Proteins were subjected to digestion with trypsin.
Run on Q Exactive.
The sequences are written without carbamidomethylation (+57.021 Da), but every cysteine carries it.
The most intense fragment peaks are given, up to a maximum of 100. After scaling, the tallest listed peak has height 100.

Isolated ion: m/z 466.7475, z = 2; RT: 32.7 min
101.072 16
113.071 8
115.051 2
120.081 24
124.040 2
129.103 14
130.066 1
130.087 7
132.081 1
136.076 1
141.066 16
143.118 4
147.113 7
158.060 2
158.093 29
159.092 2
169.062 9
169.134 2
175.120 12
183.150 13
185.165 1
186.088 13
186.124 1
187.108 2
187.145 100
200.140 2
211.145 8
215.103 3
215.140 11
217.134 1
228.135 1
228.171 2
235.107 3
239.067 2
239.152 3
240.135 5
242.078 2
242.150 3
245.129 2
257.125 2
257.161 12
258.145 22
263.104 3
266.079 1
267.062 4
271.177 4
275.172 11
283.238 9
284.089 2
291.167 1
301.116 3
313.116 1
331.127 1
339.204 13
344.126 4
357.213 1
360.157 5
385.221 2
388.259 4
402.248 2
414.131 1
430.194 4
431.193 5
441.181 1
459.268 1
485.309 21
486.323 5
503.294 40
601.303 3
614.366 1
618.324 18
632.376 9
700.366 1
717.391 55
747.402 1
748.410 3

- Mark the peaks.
  Q immonium at 101.072, F immonium at 120.081, y_1-H2O at 129.103, y_1-NH3 at 130.087, y_1 at 147.113, a_2 at 158.093, b_2-NH3 at 169.062, b_2 at 186.088, y_2-H2O at 257.161, y_2-NH3 at 258.145, y_2 at 275.172, b_3-NH3 at 284.089, b_3 at 301.116, int. PIQ at 339.204, int. DFP at 360.157, y_3 at 388.259, int. ADFP at 431.193, y_4 at 485.309, y_5 at 632.376, y_6 at 747.402

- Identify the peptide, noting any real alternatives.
  1) NADFPIQK 99%
Probably mixed in: TIVDTNIR, charge 2, m/z 466.27; its peaks: y_1 at 175.120, b_2 at 215.140, y_3 at 402.248, y_4 at 503.294, y_5 at 618.324, y_6 at 717.391